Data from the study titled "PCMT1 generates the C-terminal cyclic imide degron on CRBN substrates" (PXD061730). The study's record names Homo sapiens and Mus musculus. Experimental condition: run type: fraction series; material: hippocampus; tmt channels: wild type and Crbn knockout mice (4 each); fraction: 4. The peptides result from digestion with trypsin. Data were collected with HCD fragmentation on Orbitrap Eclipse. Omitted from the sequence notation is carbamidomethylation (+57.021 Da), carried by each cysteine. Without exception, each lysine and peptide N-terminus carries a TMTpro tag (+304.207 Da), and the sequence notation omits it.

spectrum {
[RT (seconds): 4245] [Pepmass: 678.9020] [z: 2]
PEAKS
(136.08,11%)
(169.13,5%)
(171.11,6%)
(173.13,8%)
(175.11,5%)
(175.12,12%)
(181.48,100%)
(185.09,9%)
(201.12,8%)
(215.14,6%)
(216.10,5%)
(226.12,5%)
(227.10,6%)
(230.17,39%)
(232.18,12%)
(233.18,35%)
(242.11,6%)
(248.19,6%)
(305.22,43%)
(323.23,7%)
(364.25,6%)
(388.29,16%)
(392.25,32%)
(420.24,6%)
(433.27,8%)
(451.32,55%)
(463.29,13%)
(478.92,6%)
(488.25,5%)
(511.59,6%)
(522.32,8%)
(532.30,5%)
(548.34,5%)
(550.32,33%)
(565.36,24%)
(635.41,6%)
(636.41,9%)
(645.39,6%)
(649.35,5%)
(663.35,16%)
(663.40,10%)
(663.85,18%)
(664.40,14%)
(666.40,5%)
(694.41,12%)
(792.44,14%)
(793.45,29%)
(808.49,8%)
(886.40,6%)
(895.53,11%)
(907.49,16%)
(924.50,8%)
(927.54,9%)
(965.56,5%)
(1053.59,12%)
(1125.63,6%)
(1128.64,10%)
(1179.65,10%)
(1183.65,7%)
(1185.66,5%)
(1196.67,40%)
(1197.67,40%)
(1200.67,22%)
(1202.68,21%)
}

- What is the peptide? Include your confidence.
  SASLENK
Assignment confidence: 0.98

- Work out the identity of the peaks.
  305.22 intact tag, 364.25 a1, 392.25 b1, 451.32 y1, 463.29 b2, 522.32 a3, 532.30 b3-H2O, 548.34 y2-NH3, 550.32 b3, 565.36 y2, 635.41 a4, 645.39 b4-H2O, 663.40 b4, 694.41 y3, 792.44 b5, 965.56 y6

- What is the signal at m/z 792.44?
  At m/z 792.44: b5, corresponding to the first 5 residues (SASLE), charge 1+.